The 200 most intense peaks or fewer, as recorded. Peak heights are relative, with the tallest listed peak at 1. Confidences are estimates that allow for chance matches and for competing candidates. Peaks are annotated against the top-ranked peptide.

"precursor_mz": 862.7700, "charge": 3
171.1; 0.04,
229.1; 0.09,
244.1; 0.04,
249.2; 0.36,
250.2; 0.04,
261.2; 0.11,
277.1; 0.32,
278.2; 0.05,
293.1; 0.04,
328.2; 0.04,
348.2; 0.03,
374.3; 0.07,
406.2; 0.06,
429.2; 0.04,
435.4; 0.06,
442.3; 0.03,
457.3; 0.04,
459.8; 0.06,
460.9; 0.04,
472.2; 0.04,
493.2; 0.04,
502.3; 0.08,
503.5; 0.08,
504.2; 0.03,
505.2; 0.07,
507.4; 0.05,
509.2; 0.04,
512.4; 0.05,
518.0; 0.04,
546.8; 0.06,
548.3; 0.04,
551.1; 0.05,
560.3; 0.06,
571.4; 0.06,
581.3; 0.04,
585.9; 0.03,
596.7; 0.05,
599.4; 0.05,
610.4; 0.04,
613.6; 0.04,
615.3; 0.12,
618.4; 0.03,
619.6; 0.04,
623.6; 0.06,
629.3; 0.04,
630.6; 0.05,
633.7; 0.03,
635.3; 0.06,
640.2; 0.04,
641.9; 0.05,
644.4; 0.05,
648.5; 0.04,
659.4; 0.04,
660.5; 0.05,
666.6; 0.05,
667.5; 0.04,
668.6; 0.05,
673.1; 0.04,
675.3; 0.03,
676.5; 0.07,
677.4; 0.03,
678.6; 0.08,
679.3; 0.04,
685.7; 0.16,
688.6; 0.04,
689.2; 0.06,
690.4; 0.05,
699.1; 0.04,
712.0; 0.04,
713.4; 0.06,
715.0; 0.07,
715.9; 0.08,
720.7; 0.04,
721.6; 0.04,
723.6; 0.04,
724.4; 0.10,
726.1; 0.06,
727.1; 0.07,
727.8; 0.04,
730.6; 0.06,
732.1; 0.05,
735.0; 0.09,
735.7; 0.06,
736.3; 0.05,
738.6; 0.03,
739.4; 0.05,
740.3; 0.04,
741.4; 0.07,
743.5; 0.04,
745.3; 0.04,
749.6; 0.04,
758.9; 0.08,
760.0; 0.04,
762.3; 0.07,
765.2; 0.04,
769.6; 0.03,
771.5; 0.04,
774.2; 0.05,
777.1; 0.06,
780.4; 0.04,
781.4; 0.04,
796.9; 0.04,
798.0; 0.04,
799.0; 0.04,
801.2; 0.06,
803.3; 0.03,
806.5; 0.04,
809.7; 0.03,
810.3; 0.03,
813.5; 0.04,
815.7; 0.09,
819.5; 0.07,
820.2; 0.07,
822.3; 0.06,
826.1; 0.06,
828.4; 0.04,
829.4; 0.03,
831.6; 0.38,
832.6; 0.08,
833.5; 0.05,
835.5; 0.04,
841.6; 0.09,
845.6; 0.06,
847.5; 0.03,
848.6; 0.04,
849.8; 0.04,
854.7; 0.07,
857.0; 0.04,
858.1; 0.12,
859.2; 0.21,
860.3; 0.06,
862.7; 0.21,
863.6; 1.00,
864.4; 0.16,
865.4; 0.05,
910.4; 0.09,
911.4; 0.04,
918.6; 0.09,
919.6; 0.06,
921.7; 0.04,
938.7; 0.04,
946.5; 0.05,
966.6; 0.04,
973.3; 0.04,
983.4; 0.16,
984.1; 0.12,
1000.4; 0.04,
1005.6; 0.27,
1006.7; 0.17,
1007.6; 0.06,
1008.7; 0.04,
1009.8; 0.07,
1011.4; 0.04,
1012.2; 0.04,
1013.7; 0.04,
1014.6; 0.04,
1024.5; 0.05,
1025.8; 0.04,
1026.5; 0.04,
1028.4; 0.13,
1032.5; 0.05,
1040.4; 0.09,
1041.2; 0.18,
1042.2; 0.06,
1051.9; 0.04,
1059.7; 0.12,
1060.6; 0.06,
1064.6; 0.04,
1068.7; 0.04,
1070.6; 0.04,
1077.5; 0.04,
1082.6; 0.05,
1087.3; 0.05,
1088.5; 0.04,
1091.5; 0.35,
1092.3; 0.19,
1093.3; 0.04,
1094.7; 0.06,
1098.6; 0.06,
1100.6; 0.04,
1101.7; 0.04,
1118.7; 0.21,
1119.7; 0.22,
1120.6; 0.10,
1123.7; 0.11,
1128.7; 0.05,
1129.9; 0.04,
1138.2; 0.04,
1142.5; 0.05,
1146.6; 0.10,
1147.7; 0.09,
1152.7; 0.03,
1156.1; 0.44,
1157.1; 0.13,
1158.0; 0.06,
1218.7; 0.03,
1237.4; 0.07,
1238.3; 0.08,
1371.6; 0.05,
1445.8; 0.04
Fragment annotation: a2 249.2; y2 261.2; b2 277.1; y3 374.3; b3 406.2; y4 502.3; b4 507.4; y5 615.3; y12++ 666.6; b12++ 685.7; y13++ 723.6; b13++ 735.0; y15++ 815.7; y7 831.6; y7 isotope 832.6; y16++ 859.2; y8 918.6; y8 isotope 919.6; y18++ 983.4; y9 1005.6; y9 isotope 1006.7; b9 1028.4; y20++ 1091.5; y10 1118.7; y13 1445.8
Peptide call: LYETDM(ox)TSAINNVLSSTDIKINK 99%
Modified residues: oxidation on M6
Chemical formula: C110H184N28O41S
Calculated mass: 2585.2894 Da
Explained intensity: 25%
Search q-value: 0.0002
Protein: GerMN domain-containing protein (Ccel_2460, B8I624)
Order not fixed by the main ion series: L1-Y2, M6-T7, T17-D18, N22-K23

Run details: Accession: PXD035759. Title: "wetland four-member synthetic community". Recorded for this sample: organism: Ruminiclostridium cellulolyticum + Desulfovibrio vulgaris + Methanospirillum hungatei + Methanosaeta concilii; strain: H10 + Hildenborough + JF-1 + GP6; material: cells (quad-culture cell pellet); medium: modified VM medium with 10 g/L cellulose. The enzyme used for digestion was trypsin. Recorded with HCD fragmentation (instrument: LTQ Orbitrap Elite). Fragments were measured at unit resolution, so match them within 0.5 m/z.